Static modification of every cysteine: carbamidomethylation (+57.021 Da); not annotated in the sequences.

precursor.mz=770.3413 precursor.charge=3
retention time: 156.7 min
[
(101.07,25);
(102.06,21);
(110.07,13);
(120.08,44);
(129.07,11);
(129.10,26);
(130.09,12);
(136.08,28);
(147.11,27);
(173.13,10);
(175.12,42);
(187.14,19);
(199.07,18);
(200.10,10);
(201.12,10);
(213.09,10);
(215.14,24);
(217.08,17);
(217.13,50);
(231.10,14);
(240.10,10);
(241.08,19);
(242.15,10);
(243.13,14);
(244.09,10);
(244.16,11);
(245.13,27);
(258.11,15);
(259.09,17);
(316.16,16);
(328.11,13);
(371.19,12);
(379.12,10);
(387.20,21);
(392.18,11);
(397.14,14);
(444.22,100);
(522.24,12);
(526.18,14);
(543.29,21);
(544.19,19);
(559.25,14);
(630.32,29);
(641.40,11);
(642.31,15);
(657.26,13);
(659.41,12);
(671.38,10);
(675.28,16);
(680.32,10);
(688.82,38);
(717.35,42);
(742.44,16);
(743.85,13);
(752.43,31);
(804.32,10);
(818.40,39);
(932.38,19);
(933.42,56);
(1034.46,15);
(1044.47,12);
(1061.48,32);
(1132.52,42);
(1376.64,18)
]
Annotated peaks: imm Q 101.07, a1 102.06, imm F 120.08, y1 175.12, internal ES-H2O 199.07, internal AQ 200.10, internal PD 213.09, internal EL-CO 215.14, internal ES 217.08, internal PF-CO 217.13, a2 231.10, internal EQ-H2O 240.10, b2-H2O 241.08, internal EL 243.13, internal QD 244.09, internal PF 245.13, internal EQ 258.11, b2 259.09, internal PFA 316.16, b3-H2O 328.11, internal LEQ 371.19, y3 387.20, y4 444.22, y10-H2O²⁺ 522.24, y5 543.29, b5-H2O 544.19, internal PFAQD 559.25, y6 630.32, b6 675.28, y13-NH3²⁺ 680.32, y13²⁺ 688.82, y7 717.35, y14-H2O²⁺ 743.85, b7 804.32, y8 818.40, b8 932.38, y9 933.42, y10 1061.48, y11 1132.52, y13 1376.64
Best match: EESSELEQPFAQDTSSVGPDR picked at isotope +1
How sure: fairly confident, 90%
Chemical formula: C95H146N26O41

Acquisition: The sample was obtained from Homo sapiens. Sample details: material: cell line; strain: TYKNUCP. Protease used: trypsin. Fragmented using HCD.